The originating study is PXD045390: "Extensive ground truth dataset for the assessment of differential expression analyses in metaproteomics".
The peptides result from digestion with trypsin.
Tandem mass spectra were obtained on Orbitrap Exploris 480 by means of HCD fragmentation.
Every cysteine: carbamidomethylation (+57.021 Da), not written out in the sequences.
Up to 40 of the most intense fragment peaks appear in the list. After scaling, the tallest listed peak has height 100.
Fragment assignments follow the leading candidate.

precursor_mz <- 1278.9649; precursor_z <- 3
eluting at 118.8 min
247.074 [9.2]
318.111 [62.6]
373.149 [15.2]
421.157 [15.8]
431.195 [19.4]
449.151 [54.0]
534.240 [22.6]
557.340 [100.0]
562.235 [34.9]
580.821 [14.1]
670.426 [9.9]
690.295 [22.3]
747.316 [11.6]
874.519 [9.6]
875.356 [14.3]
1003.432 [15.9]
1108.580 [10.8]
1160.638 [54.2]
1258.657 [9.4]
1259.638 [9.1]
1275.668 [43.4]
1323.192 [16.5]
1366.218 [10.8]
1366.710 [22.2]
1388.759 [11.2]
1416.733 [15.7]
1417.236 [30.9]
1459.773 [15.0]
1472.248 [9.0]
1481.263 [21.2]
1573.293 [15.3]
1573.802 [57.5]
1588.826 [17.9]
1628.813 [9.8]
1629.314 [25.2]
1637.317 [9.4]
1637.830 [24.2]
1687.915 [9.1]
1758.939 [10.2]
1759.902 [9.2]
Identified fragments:
ion	m/z
y5	557.340
y6 +I	670.426
y8 +GF	874.519
y11 +GTQ	1160.638
y11²⁺	580.821
y12 +N[Deamidated]	1275.668
y13 +L	1388.759
y14 +A	1459.773
y15 +E	1588.826
y16 +V	1687.915
y17 +A	1758.939
y24²⁺	1258.657
y27²⁺ +SGA	1366.218
y28²⁺ +T	1416.733
y31²⁺ +GQQ	1573.293
y32²⁺ +Q	1637.317
b3 +AMD	318.111
b4 +M	449.151
b5 +I	562.235
b6 +Q	690.295
b7 +G	747.316
b9 +QQ	1003.432
y29-NH3²⁺	1472.248
y32-NH3²⁺	1628.813
a4	421.157
a5	534.240
int MD	247.074
y27²⁺ iso1	1366.710
y28²⁺ iso1	1417.236
y32-NH3²⁺ iso1	1629.314
y32²⁺ iso1	1637.830
Sequence: AMDMIQGQQTSGATSIAQWAAVEALN[Deamidated]GTQGFIPANKK, probability 99%
Monoisotopic mass: 3833.8717 Da; Protein match: Aminotransferase (aatA, Q1MDP6); Protein positions: 260-296; Protein's organism: Rhizobium johnstonii; Observed mass: 3833.873 Da; Order not shown by the fragments: A1-D3, S11-A13, T14-A20, G27-Q29, G30-F31, P33-K37